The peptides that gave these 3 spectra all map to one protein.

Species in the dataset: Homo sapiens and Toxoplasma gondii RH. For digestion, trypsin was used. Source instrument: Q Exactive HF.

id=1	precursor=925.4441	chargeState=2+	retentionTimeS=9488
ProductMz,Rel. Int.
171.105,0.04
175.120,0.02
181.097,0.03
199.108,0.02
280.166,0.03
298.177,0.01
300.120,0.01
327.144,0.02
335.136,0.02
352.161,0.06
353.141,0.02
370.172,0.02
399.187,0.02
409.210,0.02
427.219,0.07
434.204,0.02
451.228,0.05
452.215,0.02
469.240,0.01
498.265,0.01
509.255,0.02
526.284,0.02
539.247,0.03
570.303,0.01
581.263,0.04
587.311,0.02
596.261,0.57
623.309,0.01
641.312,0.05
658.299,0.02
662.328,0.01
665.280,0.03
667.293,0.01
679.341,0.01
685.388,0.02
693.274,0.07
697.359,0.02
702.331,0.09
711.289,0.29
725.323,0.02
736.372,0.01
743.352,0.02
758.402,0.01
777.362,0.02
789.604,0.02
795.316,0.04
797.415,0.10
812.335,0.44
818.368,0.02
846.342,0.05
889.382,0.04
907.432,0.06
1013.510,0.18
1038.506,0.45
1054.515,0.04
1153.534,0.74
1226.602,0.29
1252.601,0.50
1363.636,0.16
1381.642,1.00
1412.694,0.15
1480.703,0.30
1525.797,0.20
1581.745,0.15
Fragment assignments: y1+ 175.120 | y5+ 596.261 | y6+ 711.289 | y7+ 812.335 | y9+ 1038.506 | y10+ 1153.534 | y11+ 1252.601 | y12+ 1381.642 | y13+ 1480.703 | y14+ 1581.745 | b4+ 370.172 | b5+ 469.240 | b7+ 697.359 | y6-H2O+ 693.274 | y7-NH3+ 795.316 | y12-H2O+ 1363.636 | b4-H2O+ 352.161 | b5-H2O+ 451.228 | b5-NH3+ 452.215 | b6-NH3+ 581.263 | b7-H2O+ 679.341 | int PT-H2O 181.097 | int PT 199.108 | int PTV-H2O 280.166 | int PTV 298.177 | int PTVE 427.219 | int PTVEV 526.284 | int PTVEVD 641.312
Call: GNPTVEVDLLTDGGC(cam)FR
How sure: 99%

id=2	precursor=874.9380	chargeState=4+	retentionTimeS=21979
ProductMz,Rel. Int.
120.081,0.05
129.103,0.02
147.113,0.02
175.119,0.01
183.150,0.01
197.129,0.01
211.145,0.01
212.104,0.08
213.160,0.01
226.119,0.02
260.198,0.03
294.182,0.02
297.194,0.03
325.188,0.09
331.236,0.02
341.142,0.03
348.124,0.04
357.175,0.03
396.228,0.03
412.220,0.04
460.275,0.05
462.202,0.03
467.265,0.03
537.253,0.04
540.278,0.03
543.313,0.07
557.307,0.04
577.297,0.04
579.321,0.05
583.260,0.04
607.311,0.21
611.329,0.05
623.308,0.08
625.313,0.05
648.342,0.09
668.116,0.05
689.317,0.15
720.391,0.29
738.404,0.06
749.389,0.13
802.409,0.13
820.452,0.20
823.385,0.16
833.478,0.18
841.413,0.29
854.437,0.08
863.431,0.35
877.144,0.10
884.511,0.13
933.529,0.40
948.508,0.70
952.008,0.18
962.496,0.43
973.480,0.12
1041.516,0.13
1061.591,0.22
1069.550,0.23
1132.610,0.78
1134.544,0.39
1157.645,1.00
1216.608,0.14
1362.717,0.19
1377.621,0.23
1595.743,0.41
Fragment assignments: y1+ 147.113 | y2+ 260.198 | y3+ 331.236 | y4+ 460.275 | y5+ 607.311 | y6+ 720.391 | y7+ 833.478 | y8+ 948.508 | y9+ 1061.591 | y10+ 1132.610 | y12+ 1362.717 | b5+ 577.297 | b6+ 648.342 | b7+ 749.389 | b8+ 863.431 | b9+ 962.496 | b11+ 1134.544 | b14+ 1377.621 | b14++ 689.317 | b16+ 1595.743 | y1-H2O+ 129.103 | y5-CH4SO+ 543.313 | y8-CH4SO+ 884.511 | int PN 212.104 | int PNI 325.188 | int M(ox)EA 348.124 | int GLDA 357.175 | int APNI 396.228 | int PNIS 412.220 | int PNISGA 540.278 | immonium F 120.081
Call: KYGLDATNVGDEGGFAPNISGATEALDLLM(ox)EAIK
How sure: 99%

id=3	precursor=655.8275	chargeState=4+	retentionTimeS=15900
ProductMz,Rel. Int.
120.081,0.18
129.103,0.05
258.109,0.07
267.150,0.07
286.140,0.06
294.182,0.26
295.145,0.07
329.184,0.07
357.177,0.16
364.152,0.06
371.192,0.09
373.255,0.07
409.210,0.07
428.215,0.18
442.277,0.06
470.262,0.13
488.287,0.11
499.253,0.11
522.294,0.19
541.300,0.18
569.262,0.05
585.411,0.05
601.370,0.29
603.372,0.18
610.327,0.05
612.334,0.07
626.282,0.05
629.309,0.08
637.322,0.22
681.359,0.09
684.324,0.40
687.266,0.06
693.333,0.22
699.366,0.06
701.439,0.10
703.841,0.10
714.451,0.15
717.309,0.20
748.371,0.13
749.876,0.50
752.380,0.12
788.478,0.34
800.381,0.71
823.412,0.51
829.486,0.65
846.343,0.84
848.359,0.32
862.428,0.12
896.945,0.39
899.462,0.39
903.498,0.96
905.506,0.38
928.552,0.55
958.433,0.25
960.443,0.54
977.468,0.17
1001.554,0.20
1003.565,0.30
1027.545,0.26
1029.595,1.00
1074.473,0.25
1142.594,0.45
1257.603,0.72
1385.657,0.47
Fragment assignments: y2+ 294.182 | y3+ 409.210 | y4+ 522.294 | y5+ 637.322 | y6+ 800.381 | y7+ 899.462 | y8+ 1027.545 | y9+ 1142.594 | y10+ 1257.603 | y10++ 629.309 | y11+ 1385.657 | y11++ 693.333 | y12++ 749.876 | y13++ 823.412 | y14++ 896.945 | b4+ 371.192 | b5+ 470.262 | b6+ 541.300 | b7+ 612.334 | b8+ 699.366 | y1-H2O+ 129.103 | y11-H2O++ 684.324 | b8-H2O+ 681.359 | int AAD 258.109 | int FF-CO 267.150 | int ADV 286.140 | int FF 295.145 | int VAAS 329.184 | int LQD 357.177 | int SEF 364.152 | immonium F 120.081
Call: IAADVAASEFFLQDDKVYDLDFK
How sure: 99%

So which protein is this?
Enolase 2 (ENO2, Q9BPL7, Toxoplasma gondii).

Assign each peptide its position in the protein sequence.
GNPTVEVDLLTDGGCFR (17-33), KYGLDATNVGDEGGFAPNISGATEALDLLMEAIK (206-239), IAADVAASEFFLQDDKVYDLDFK (249-271).

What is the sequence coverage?
In residues: 74 of 444, or 17%.